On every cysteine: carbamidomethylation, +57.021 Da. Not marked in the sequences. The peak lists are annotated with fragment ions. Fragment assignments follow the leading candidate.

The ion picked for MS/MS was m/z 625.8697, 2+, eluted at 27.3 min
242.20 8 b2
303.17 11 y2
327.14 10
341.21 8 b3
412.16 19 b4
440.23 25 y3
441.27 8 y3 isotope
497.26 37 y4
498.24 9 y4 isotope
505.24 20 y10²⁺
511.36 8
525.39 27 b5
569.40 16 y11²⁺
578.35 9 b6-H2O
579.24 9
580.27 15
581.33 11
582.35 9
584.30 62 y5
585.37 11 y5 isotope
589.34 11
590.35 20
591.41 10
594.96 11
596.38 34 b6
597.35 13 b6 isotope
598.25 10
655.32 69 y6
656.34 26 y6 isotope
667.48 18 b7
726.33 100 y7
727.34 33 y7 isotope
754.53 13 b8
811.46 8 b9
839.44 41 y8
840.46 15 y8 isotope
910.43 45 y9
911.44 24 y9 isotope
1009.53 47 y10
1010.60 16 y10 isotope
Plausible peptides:
1) LKVALAASGHQR [0.99]
PTMs: none; Molecular formula: C54H95N19O15; Calculated mass: 1249.7255 Da; Share of listed intensity explained: 86%; Cleavages seen: 10 of 11; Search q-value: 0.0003; Neutral mass: 1249.725 Da; Order taken from the database: Q11-R12

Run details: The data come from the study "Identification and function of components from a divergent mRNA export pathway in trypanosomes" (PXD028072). The origin of the sample is Trypanosoma cruzi Dm28c. Sample conditions: strain: Dm28c; treatment: pull-down bait TcSub2. Cleaved with trypsin. The instrument used was LTQ Orbitrap XL ETD. Fragment masses are of low resolution, good to about 0.5 m/z.